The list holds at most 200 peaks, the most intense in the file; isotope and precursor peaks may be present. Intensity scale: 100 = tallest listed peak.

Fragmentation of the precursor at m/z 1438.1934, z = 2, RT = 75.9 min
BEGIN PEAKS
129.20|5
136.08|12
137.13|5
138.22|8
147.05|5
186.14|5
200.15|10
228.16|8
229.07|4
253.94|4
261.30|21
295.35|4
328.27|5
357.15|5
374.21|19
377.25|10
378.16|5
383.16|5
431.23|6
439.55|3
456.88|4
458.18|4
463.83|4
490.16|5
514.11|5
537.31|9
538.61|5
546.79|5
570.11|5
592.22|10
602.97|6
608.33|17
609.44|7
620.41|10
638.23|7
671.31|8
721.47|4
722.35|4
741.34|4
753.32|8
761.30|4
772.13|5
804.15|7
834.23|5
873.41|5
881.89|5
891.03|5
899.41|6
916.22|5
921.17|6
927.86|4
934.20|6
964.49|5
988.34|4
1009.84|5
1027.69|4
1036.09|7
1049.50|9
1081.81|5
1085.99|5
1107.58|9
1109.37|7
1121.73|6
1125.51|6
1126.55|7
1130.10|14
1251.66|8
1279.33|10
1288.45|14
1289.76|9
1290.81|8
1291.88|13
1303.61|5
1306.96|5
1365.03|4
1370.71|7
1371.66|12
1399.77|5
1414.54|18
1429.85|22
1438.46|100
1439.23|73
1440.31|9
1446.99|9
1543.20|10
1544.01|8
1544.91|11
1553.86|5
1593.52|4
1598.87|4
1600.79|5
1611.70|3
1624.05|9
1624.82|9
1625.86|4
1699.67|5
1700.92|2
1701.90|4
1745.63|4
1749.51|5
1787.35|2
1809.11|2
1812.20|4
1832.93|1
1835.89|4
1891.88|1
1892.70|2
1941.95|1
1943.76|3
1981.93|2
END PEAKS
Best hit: YVNLEEADNQTLDSYRNEIAYLNK, probability 0.99
Elemental formula: C125H191N33O45 | Calculated monoisotopic mass: 2874.3672 Da | Precursor mass error: +1.8 ppm | Backbone bonds with an ion: 12 of 23 | Source protein: Dual specificity protein kinase TTK (TTK, P33981) | Location: 554-577 | Measured neutral mass: 2874.372 Da | Order not fixed by the main ion series: Y1-N3, E5-D8, N9-T11, L12-D13, S14-R16, N17-E18
Assignments:
mz,ion
129.20,y1-H2O
147.05,y1
261.30,y2
357.15,y3-NH3
374.21,y3
377.25,b3
490.16,b4
537.31,y4
608.33,y5
609.44,y5 isotope
721.47,y6
964.49,y8
1251.66,b21++
1370.71,y11
1598.87,y13
1941.95,y16

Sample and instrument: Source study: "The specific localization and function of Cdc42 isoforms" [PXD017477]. Material from Homo sapiens was analysed. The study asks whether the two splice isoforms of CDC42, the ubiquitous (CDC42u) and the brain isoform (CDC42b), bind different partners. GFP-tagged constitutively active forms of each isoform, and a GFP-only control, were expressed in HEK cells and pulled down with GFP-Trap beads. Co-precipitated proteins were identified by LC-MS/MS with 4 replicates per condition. Sample details: strain: HEK; material: cell lysate; extract: GFP-Trap immunoprecipitation, on-bead trypsin/LysC digest; time: 2 days after transfection. The protease here was trypsin. MS2 spectra: HCD, acquired on Orbitrap Fusion. Fragment masses are of low resolution, good to about 0.5 m/z.